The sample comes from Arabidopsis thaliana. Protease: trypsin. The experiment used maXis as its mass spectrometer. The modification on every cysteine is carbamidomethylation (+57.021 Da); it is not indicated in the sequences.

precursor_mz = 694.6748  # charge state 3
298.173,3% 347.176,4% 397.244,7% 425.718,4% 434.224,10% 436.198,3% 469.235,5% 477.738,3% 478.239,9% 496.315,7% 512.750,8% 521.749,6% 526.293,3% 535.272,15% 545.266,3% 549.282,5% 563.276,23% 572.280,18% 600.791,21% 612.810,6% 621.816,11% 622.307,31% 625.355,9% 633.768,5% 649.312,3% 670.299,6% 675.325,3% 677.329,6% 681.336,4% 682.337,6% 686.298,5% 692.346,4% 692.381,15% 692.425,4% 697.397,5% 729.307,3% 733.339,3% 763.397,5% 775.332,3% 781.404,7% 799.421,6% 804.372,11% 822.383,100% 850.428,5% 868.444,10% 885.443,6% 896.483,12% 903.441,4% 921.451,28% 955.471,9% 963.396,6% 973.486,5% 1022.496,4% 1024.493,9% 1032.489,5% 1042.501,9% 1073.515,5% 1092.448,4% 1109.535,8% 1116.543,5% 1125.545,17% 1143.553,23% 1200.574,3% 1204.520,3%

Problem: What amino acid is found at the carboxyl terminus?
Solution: Lysine (K)

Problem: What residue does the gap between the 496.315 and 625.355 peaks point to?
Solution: For a gap of 129.040, the match is glutamate (E), with residue mass 129.043.

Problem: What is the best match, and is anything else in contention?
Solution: VPTVVESSSSSTVEASTSAEK
Assignment confidence: 0.99

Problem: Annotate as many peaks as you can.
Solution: 298.17: b(3); 347.18: y(7)^2; 397.24: b(4); 434.22: y(4); 496.32: b(5); 535.27: y(5); 622.31: y(6); 625.36: b(6); 675.33: y(7)-H2O; 781.40: b(8)-H2O; 799.42: b(8); 804.37: y(8)-H2O; 822.38: y(8); 868.44: b(9)-H2O; 903.44: y(9)-H2O; 921.45: y(9); 955.47: b(10)-H2O; 973.49: b(10); 1022.50: y(10); 1042.50: b(11)-H2O; 1109.54: y(11); 1143.55: b(12)-H2O

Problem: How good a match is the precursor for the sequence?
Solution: The mass error is +0.7 ppm, as the calculated m/z is 694.6743.